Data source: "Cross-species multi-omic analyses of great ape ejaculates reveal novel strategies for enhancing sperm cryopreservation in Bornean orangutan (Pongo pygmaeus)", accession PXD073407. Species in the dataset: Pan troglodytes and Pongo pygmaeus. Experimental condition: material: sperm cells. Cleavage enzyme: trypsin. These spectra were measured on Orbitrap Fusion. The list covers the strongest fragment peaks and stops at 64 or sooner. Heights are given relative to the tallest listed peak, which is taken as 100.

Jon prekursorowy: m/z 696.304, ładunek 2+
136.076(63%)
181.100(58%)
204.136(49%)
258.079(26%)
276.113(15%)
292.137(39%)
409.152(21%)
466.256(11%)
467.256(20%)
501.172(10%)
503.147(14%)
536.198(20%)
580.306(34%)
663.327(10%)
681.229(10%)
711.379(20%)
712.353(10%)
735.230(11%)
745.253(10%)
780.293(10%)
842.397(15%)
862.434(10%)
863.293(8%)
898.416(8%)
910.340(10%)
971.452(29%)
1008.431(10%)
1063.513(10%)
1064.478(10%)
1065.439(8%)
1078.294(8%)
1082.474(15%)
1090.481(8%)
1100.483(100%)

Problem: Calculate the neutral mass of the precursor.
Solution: In daltons, 1390.593, from (m/z − 1.00728) × 2.

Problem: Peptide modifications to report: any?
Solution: No modification to report.

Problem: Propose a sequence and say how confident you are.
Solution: YQEEMMNYVGK
P(correct): 99%

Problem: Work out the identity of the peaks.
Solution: 136.076 [imm Y]; 204.136 [y2]; 580.306 [y5]; 842.397 [y7]; 1082.474 [y9-H2O]; 1100.483 [y9]

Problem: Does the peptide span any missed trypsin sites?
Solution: Zero missed sites.

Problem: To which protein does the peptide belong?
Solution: High mobility group protein B4 (CK820_G0048876, A0A2J8JC71, Pan troglodytes), residues 71 to 81.

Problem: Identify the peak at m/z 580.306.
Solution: mz=580.306; ion=y5; description=the last 5 residues (NYVGK), charge 1+